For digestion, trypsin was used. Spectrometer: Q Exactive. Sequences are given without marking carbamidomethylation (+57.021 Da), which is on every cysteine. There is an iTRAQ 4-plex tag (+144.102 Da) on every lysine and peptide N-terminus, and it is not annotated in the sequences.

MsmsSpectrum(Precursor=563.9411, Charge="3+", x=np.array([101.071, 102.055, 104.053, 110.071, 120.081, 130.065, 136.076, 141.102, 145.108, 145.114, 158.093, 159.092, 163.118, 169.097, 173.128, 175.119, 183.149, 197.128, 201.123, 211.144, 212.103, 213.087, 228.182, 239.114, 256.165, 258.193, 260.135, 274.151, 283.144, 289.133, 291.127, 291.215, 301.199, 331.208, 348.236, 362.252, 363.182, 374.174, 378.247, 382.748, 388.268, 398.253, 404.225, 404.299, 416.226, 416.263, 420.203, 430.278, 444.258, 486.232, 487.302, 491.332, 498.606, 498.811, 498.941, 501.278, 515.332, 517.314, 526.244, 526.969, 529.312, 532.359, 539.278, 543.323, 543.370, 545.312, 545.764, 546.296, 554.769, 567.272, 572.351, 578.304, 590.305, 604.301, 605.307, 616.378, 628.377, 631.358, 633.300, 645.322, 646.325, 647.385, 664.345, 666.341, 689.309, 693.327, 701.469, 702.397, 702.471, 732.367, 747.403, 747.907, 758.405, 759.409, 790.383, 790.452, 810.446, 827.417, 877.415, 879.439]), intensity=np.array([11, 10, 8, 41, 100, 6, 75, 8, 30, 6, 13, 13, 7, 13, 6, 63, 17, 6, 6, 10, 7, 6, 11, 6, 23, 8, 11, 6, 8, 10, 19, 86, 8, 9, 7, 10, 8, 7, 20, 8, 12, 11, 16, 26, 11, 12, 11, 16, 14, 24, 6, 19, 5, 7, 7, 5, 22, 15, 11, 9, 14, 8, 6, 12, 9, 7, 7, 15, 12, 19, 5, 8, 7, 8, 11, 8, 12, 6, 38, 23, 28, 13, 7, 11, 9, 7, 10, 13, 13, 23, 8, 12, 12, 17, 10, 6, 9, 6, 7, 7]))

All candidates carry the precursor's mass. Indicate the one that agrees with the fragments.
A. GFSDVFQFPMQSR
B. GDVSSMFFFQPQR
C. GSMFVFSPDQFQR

GSMFVFSPDQFQR, option C. Matches (b and y ions) = 1 for A, 2 for B and 8 for C.

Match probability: 99%
Marked peaks: 101.07 Q immonium, 104.05 M immonium, 120.08 F immonium, 145.11 intact tag, 158.09 y1-17, 175.12 y1, 420.20 b3, 539.28 a4, 567.27 b4, 578.30 y4, 666.34 b5, 693.33 y5, 790.38 y6, 877.42 y7